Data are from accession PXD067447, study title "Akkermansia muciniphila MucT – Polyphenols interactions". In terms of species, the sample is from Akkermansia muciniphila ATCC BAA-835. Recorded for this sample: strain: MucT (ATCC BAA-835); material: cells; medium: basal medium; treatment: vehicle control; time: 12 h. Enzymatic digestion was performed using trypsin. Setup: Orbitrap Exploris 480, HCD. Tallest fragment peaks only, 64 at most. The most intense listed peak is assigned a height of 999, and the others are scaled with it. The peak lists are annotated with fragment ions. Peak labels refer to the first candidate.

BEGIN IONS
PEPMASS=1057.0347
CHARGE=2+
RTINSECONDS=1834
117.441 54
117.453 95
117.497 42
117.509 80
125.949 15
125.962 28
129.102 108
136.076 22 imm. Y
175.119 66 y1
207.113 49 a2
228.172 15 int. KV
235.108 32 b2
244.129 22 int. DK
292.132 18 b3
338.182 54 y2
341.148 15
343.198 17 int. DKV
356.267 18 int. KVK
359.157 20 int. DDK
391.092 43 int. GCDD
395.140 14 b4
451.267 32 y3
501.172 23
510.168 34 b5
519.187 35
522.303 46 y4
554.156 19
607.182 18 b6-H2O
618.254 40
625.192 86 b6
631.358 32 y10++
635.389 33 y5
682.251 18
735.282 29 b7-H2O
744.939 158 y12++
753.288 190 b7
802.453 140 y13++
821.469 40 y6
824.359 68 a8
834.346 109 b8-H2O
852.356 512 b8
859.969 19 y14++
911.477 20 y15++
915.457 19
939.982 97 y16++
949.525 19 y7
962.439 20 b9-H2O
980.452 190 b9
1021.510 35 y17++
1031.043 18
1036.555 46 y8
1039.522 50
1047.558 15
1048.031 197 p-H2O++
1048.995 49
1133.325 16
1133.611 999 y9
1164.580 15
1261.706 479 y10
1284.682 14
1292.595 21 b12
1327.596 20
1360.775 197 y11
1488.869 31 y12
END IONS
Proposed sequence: AYGCDDKVKPSQWLAIYR
P(correct): 0.99
PTMs: none; Chemical formula: C96H145N25O27S; Precursor error: +4.1 ppm; Explained intensity: 84%; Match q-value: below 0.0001; Protein: PA14 domain-containing protein (Amuc_1246, B2URI6); Order not shown by the fragments: none